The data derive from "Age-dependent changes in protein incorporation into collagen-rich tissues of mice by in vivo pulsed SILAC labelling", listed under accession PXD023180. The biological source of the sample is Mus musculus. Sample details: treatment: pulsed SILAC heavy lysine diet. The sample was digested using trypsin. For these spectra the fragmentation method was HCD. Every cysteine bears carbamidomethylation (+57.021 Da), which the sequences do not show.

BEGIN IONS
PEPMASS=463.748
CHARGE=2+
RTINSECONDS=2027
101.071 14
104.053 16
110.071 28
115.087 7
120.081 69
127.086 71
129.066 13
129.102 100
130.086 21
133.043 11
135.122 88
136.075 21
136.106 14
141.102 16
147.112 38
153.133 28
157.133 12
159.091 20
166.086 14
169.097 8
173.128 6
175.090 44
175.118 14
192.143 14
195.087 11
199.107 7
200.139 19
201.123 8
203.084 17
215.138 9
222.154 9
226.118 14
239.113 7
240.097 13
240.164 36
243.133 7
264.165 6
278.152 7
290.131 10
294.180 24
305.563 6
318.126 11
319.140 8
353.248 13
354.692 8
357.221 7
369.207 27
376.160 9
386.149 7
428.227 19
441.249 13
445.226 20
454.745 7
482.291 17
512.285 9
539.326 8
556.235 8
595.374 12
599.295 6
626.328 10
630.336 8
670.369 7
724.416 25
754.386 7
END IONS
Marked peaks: 153.133 y1 | 369.207 y3 | 482.291 y4 | 595.374 y5 | 724.416 y6 | 203.084 b2 | 135.122 y1-H2O | 136.106 y1-NH3 | 264.165 y2-H2O | 175.090 a2 | 454.745 prec-H2O^2 | 104.053 imm(M)
Best candidate: AMEIISEK[Label:13C(6)]
Assignment confidence: 90%
Modified residues: a heavy SILAC label on K8; Monoisotopic mass: 925.4886 Da; Intensity explained: 26%; Bonds covered: 5 of 7; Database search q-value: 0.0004; Protein: Nebulin (Neb, A0A571BF58); Position in protein: 1946-1953